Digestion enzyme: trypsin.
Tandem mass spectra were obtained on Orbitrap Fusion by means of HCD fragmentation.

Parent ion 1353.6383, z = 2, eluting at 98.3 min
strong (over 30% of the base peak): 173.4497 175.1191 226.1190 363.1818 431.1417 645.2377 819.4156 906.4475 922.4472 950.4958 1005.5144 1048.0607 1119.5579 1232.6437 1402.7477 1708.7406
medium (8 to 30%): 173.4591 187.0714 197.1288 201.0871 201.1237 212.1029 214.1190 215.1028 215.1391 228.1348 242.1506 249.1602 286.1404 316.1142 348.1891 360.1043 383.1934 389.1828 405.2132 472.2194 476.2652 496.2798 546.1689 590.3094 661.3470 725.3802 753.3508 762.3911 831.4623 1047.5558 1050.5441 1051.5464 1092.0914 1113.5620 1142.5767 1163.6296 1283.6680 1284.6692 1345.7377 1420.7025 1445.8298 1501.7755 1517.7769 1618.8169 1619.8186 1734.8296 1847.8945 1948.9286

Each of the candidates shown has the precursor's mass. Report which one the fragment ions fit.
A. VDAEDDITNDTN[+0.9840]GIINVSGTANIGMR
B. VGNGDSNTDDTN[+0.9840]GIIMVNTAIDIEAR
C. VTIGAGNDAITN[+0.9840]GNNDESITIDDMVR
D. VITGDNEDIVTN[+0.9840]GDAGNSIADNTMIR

Choice A (VDAEDDITNDTN[+0.9840]GIINVSGTANIGMR).

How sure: 0.99
Identified fragments:
175.1191	y1
187.0714	int DA
197.1288	int IT-H2O
201.0871	int AE
214.1190	int NV
215.1028	b2
215.1391	int IT
228.1348	int IN
286.1404	b3
316.1142	int DAE
360.1043	int EDD
363.1818	y3
431.1417	int DAED
476.2652	y4
590.3094	y5
645.2377	b6
661.3470	y6
762.3911	y7
819.4156	y8
906.4475	y9
1005.5144	y10
1119.5579	y11
1232.6437	y12
1345.7377	y13
1402.7477	y14
1517.7769	y15
1618.8169	y16
1619.8186	y16 isotope
1847.8945	y18
1948.9286	y19